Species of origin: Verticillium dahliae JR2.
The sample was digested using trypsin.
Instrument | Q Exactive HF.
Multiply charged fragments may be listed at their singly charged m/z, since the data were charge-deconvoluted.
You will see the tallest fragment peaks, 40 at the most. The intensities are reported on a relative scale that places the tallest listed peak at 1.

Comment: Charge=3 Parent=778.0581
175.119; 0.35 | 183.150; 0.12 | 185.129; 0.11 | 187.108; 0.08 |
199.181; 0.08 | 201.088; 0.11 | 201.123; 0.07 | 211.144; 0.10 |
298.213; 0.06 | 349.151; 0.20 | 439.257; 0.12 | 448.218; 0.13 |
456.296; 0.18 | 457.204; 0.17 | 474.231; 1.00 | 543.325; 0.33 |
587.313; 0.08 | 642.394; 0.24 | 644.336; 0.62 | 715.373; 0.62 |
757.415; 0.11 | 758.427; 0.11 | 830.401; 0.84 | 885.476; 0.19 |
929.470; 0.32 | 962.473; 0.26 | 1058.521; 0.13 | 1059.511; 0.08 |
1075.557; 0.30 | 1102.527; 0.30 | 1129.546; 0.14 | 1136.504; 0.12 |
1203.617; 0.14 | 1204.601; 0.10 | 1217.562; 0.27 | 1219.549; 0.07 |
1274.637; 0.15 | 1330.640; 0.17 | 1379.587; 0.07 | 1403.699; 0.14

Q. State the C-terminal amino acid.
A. It is arginine (R).

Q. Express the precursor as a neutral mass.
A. 2331.152 Da, from (m/z − 1.00728) × 3.

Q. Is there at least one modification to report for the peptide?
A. No.

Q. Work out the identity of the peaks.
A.
y1 +R: 175.12
y4 +PSD: 474.23
y5 +I: 587.31
y6 +G: 644.34
y7 +A: 715.37
y8 +D: 830.40
y9 +V: 929.47
y10 +E: 1058.52
y11 +A: 1129.55
b2 +VS: 187.11
b9: 962.47
b10 +I: 1075.56
b11 +Q: 1203.62
b13 +AE: 1403.70
y4-NH3: 457.20
internal IP-CO: 183.15
internal AE: 201.09
internal IP: 211.14

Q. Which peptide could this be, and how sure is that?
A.
  VSTGYFHGLIQAEVDAGIPSDR: 99%

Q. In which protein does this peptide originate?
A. Acyl-protein thioesterase 1 (BJF96_g5305, A0A2J8DYI4), residues 155 to 176.